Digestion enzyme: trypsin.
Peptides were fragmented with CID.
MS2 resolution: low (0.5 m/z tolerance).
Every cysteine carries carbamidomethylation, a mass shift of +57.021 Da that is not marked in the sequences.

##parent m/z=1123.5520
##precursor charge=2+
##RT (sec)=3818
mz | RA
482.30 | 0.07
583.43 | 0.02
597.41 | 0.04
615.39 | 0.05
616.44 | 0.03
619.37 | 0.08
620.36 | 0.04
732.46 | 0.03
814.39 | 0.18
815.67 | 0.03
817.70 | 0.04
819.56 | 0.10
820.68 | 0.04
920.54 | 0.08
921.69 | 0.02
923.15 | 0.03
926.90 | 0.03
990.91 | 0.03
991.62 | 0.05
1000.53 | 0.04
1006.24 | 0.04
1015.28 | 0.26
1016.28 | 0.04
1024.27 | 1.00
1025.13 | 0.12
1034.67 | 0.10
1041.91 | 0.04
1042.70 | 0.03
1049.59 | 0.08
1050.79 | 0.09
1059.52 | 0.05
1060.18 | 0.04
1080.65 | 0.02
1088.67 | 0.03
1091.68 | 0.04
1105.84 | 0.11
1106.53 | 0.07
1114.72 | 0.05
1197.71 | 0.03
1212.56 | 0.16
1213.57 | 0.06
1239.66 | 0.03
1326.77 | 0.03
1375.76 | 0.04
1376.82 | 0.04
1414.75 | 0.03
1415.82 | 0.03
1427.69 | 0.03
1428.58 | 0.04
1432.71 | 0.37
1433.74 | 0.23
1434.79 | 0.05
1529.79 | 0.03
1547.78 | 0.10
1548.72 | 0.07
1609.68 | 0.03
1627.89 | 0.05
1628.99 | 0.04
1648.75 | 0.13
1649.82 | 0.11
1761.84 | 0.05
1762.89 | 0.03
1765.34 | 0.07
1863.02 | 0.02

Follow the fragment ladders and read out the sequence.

The precursor sits at m/z 1123.5520 with charge 2+, so the neutral mass is 2245.089 Da.

y ladder, read from the C-terminal end, beginning with water plus a proton (19.018):
y ion 482.30: +463.28 = a gap that this step does not resolve
y ion 619.37: +137.07 = H
y ion 732.46: +113.09 = L/I
y ion 819.56: +87.10 = S
y ion 920.54: +100.98 = T
y ion 1049.59: +129.05 = E
y ion 1212.56: +162.97 = Y
y ion 1375.76: +163.20 = Y
y ion 1432.71: +56.95 = G
y ion 1547.78: +115.07 = D
y ion 1648.75: +100.97 = T
y ion 1761.84: +113.09 = L/I
y ion 1863.02: +101.18 = T
Delta mass, final y ion to intact peptide (MH+): 383.08 = a gap that this step does not resolve

The b ions, taken from the N-terminus, build up from a proton (1.007):
b ion 814.39: +813.38 = a gap that this step does not resolve
b ion 1034.67: +220.28 = a gap that may be G + Y (this step gives no order)
b ion 1197.71: +163.04 = Y
b ion 1326.77: +129.06 = E
b ion 1427.69: +100.92 = T
b ion 1627.89: +200.20 = a gap that may be A + E, or L/I + S, or T + V (this step gives no order)

The steps fix [383.08 Da]TLTDGYYETSLH[463.28 Da], where a mass stands for residues that they leave open. Leu and Ile weigh the same, so both are written L.

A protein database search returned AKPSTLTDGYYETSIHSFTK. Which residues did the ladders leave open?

383.08 = AKPS (calculated 383.217)
463.28 = SFTK (calculated 463.243)
Total: 2245.090 Da calculated, 2245.089 Da from the precursor.

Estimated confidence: 99%
Fragment matches:
482.30,y4
619.37,y5
620.36,y5 13C
732.46,y6
814.39,b8
819.56,y7
820.68,y7 13C
920.54,y8
921.69,y8 13C
1015.28,y18-H2O^2
1024.27,y18^2
1034.67,b10
1049.59,y9
1050.79,b19^2
1114.72,parent-H2O^2
1197.71,b11
1212.56,y10
1213.57,y10 13C
1326.77,b12
1375.76,y11
1376.82,y11 13C
1414.75,y12-H2O
1415.82,y12-H2O 13C
1427.69,b13
1432.71,y12
1433.74,y12 13C
1529.79,y13-H2O
1547.78,y13
1548.72,y13 13C
1627.89,b15
1628.99,b15 13C
1648.75,y14
1649.82,y14 13C
1761.84,y15
1762.89,y15 13C
1863.02,y16